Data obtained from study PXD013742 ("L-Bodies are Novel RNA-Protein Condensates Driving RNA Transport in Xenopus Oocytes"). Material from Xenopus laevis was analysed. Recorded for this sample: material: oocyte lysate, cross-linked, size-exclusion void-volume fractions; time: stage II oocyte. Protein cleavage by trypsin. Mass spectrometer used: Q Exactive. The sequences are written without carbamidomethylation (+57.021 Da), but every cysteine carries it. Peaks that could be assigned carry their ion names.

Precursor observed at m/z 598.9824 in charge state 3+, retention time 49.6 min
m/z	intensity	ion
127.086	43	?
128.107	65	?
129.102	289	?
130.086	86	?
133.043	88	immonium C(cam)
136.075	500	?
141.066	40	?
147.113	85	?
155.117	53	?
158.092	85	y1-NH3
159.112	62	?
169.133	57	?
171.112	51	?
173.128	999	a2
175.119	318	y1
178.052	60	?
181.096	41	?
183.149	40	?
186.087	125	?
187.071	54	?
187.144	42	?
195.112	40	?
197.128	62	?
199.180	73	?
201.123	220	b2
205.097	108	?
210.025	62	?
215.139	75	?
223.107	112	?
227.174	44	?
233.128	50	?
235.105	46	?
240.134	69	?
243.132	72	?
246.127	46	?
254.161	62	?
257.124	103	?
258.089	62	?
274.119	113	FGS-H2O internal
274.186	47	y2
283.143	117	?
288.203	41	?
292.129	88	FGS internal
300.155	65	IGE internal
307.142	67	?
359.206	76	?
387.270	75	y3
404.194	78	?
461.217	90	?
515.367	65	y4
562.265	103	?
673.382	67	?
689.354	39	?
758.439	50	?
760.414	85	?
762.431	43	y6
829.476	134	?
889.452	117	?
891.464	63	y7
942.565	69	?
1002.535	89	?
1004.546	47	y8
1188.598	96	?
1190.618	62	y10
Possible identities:
1. SLFGSIGEIESCKLVR [0.99]
Modified residues: only the fixed ones; Calculated mass: 1793.9346 Da; Error: -5.1 ppm; Bond coverage: 9 of 15; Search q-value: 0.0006; Measured neutral mass: 1793.925 Da